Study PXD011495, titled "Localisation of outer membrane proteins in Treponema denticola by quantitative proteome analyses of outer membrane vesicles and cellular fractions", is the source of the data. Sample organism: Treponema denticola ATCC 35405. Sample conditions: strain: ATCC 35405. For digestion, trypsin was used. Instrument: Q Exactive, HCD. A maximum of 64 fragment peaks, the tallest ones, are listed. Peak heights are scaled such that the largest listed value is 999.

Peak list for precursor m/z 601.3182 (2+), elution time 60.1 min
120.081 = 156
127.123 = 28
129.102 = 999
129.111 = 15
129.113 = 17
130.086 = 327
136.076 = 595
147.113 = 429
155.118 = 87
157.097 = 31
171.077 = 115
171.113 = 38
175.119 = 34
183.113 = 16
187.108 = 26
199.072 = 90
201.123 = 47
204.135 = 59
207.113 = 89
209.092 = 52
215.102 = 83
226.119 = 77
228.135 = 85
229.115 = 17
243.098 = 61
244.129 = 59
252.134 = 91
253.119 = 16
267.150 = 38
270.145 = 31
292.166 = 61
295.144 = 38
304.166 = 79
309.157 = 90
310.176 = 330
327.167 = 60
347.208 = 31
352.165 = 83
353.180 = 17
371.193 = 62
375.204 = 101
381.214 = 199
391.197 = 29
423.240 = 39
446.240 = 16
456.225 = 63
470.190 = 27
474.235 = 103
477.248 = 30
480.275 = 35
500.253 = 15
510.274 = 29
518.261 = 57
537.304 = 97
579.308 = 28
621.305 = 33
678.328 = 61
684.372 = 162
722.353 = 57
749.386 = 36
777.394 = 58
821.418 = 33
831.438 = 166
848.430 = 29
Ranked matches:
1. [+26.0157]-TDKFFGVAYK (very likely)
Bonds covered: 8 of 9
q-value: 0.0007
Protein: Major outer sheath protein (TDE_0405, F7IWF6)
Residues: 480-489
Neutral mass: 1200.622 Da
Order not shown by the fragments: T1-D2
Annotation:
147.113,y1+
310.176,y2+
381.214,y3+
537.304,y5+
684.372,y6+
831.438,y7+
243.098,b2+
371.193,b3+
518.261,b4+
722.353,b6+
821.418,b7+
129.102,y1-H2O+
130.086,y1-NH3+
292.166,y2-H2O+
353.180,b3-H2O+
500.253,b4-H2O+
215.102,a2+
157.097,internal-GV
171.113,internal-VA
228.135,internal-GVA
244.129,internal-DK
267.150,internal-FF-CO
295.144,internal-FF
304.166,internal-FGV
352.165,internal-FFG
375.204,internal-FGVA
391.197,internal-DKF
423.240,internal-KFF
120.081,F immonium
136.076,Y immonium